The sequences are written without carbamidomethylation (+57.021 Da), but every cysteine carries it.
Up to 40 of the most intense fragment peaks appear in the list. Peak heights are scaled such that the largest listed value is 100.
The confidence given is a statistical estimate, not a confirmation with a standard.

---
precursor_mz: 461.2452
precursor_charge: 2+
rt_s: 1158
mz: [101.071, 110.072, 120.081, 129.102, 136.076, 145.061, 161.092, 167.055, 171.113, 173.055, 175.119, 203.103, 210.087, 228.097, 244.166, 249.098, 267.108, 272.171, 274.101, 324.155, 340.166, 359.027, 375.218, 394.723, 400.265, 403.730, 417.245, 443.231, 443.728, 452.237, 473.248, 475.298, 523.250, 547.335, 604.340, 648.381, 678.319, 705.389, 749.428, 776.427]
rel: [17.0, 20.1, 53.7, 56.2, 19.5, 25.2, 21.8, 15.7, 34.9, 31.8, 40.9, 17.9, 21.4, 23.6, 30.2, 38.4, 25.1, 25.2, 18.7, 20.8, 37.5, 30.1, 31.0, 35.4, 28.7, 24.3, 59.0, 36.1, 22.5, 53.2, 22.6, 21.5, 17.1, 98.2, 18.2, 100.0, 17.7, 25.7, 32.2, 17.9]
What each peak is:
ion	m/z
immonium F	120.081
y1-H2O	129.102
a2	145.061
b2	173.055
int TT	203.103
y2	244.166
b3	274.101
y6++	375.218
y7-H2O++	394.723
y3	400.265
y7++	403.730
prec-H2O++	452.237
y4	547.335
y5	648.381
b6	678.319
y6	749.428
Peptide: N[+0.9840]GTTFRPK (firm, 99%)
Modified residues: deamidation on N1 | Monoisotopic mass: 920.4716 Da | Precursor error: +4.6 ppm | Intensity explained: 51% | Backbone bonds with an ion: 6 of 7 | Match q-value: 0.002 | Precursor neutral mass: 920.476 Da | Residues whose order the peaks leave open: P7-K8

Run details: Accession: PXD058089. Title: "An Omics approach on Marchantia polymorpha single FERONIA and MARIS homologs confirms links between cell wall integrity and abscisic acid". The origin of the sample is Marchantia polymorpha. Protease for the digest: trypsin. Acquired on Q Exactive Plus with HCD.